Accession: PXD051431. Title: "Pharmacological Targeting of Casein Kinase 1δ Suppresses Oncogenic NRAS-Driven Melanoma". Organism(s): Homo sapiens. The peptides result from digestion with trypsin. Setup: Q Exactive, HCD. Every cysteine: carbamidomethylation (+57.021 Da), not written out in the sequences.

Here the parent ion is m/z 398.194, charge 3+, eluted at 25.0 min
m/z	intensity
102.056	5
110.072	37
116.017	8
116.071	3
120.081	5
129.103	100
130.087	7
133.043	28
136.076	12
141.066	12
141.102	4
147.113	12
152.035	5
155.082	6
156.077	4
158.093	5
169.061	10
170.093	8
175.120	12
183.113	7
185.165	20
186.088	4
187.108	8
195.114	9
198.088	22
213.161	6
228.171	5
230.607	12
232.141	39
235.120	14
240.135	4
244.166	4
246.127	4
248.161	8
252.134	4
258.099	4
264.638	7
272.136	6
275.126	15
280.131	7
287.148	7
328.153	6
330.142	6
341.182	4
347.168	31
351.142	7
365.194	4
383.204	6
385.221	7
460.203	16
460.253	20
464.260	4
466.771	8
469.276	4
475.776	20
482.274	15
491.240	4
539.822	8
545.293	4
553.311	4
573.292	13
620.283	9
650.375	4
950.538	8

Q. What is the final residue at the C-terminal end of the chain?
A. Residue: arginine (R).

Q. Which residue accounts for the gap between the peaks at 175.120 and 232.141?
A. For a gap of 57.021, the match is glycine (G), with residue mass 57.021.

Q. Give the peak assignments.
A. 232.141 y(2); 110.072 H immonium; 347.168 y(3); 133.043 C(cam) immonium; 460.253 y(4); 460.203 b(4); 275.126 b(2); 573.292 b(5); 175.120 y(1); 230.607 b(4)++; 620.283 y(5); 287.148 b(5)++; 330.142 y(3)-NH3; 328.153 b(3)-H2O; 158.093 y(1)-NH3; 545.293 a(5)

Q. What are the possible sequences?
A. HHANLCLN(+0.98)GR
Certainty: confident
Close rivals: none close